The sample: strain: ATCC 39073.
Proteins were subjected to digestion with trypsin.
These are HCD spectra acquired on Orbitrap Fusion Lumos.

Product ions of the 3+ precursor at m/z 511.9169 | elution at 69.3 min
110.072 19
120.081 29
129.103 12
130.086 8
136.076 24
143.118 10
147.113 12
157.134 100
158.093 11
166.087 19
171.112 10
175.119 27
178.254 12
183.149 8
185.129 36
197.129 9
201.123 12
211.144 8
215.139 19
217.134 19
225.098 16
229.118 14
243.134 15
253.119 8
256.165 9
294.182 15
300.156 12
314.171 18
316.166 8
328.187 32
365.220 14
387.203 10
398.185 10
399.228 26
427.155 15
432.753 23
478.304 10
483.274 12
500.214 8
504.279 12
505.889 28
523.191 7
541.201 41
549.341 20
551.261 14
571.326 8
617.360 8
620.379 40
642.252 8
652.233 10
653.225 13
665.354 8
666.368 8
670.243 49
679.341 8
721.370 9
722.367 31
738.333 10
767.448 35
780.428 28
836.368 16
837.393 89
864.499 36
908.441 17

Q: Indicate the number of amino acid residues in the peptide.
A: A total of 14 residues.

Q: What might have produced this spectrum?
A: HSSDNEPFAALAFK (0.99)

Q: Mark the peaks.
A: 147.113 y1; 294.182 y2; 365.220 y3; 478.304 y4; 549.341 y5; 620.379 y6; 767.448 y7; 864.499 y8; 432.753 y8(2+); 225.098 b2; 427.155 b4; 541.201 b5; 670.243 b6; 129.103 y1-H2O; 130.086 y1-NH3; 523.191 b5-H2O; 652.233 b6-H2O; 642.252 a6; 256.165 AAL internal; 316.166 PFA internal; 387.203 PFAA internal; 571.326 PFAALA internal; 110.072 immonium H; 120.081 immonium F